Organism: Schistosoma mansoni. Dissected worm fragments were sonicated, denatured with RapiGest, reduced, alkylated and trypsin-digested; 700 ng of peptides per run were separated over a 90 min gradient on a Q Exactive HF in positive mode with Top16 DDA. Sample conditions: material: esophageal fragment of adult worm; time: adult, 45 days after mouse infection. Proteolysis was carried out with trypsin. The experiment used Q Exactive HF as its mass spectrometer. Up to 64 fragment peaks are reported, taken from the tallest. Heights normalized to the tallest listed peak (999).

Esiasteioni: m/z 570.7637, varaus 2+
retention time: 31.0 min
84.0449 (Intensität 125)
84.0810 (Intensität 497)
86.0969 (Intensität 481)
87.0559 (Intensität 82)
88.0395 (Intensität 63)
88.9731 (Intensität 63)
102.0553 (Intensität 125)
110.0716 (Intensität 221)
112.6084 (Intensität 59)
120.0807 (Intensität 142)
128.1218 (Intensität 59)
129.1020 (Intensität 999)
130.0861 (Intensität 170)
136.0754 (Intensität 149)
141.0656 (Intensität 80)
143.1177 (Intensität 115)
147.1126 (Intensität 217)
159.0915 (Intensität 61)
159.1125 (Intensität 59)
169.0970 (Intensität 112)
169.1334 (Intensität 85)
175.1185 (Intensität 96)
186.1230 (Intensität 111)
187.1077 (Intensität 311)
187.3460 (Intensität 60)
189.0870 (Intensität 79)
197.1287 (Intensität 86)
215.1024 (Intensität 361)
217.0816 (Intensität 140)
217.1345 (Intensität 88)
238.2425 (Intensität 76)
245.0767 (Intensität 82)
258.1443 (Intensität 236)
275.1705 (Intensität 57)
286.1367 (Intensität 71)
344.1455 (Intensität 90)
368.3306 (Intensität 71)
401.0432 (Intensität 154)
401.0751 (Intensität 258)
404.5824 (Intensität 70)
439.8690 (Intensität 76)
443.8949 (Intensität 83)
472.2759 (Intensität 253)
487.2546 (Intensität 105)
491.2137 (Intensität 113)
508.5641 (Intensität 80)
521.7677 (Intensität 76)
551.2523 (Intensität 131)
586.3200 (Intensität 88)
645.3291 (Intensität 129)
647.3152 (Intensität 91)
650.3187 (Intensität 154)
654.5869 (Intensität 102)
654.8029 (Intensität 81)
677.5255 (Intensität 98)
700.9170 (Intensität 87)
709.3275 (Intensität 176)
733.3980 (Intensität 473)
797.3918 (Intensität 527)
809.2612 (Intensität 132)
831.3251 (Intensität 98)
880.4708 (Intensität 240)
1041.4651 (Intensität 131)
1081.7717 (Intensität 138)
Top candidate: VDEFVM[+15.9949]EQK (confidence 99%)
Mods: oxidation on M6
Chemical formula: C49H77N11O18S
Monoisotopic mass: 1139.5169 Da
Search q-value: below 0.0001
Source protein: Spectrin alpha chain (A0A5K4F8H0)
Species: Schistosoma mansoni
Precursor neutral mass: 1139.513 Da
Peaks accounted for: 84.04: immonium E-H2O; 84.08: immonium K-NH3; 88.04: immonium D; 102.06: immonium E; 120.08: immonium F; 129.10: y1-H2O; 130.09: y1-NH3; 147.11: y1; 187.11: a2; 215.10: b2; 258.14: y2-NH3; 275.17: y2; 344.15: b3; 487.25: y4-CH4SO; 491.21: b4; 551.25: y4; 586.32: y5-CH4SO; 650.32: y5; 797.39: y6; 1041.47: y8